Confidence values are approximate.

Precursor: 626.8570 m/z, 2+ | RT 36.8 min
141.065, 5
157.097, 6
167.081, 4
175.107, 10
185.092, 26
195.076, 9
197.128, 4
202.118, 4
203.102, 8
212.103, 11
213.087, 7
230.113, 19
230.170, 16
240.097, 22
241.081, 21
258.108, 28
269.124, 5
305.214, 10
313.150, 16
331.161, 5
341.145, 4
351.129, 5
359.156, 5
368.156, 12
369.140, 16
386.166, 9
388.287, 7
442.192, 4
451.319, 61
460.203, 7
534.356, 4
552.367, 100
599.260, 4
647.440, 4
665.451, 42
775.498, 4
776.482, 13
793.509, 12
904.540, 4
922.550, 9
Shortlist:
  TTQEQLTK[+304.2071] (confidence 99%)
PTMs: a TMTpro tag on K8; Chemical formula: C47[13C]7H94N12[15N]2O19; Theoretical neutral mass: 1251.6995 Da; Precursor mass error: -0.1 ppm; Explained intensity: 80%; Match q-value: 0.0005; From protein: Ribosome-binding protein 1 (Rrbp1, Q99PL5); Precursor neutral mass: 1251.699 Da; Order not fixed by the main ion series: none
Peak assignments:
141.065, 5 unassigned
157.097, 6 unassigned
167.081, 4 unassigned
175.107, 10 a2
185.092, 26 b2-H2O
195.076, 9 unassigned
197.128, 4 unassigned
202.118, 4 int TQ-CO
203.102, 8 b2
212.103, 11 int TQ-H2O
213.087, 7 unassigned
230.113, 19 int TQ
230.170, 16 unassigned
240.097, 22 int QE-H2O
241.081, 21 unassigned
258.108, 28 int QE
269.124, 5 unassigned
305.214, 10 cleaved tag
313.150, 16 b3-H2O
331.161, 5 b3
341.145, 4 int TQE-H2O
351.129, 5 unassigned
359.156, 5 int TQE
368.156, 12 int QEQ-H2O
369.140, 16 unassigned
386.166, 9 int QEQ
388.287, 7 unassigned
442.192, 4 b4-H2O
451.319, 61 y1
460.203, 7 b4
534.356, 4 y2-H2O
552.367, 100 y2
599.260, 4 unassigned
647.440, 4 y3-H2O
665.451, 42 y3
775.498, 4 y4-H2O
776.482, 13 y4-NH3
793.509, 12 y4
904.540, 4 y5-H2O
922.550, 9 y5

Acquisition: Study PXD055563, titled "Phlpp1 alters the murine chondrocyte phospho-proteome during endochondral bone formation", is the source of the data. The sample was taken from Mus musculus. Sample details: material: chondrocytes; extract: total protein (unenriched); fraction: 12. The digestion used trypsin. For these measurements the instrument was Orbitrap Fusion Lumos.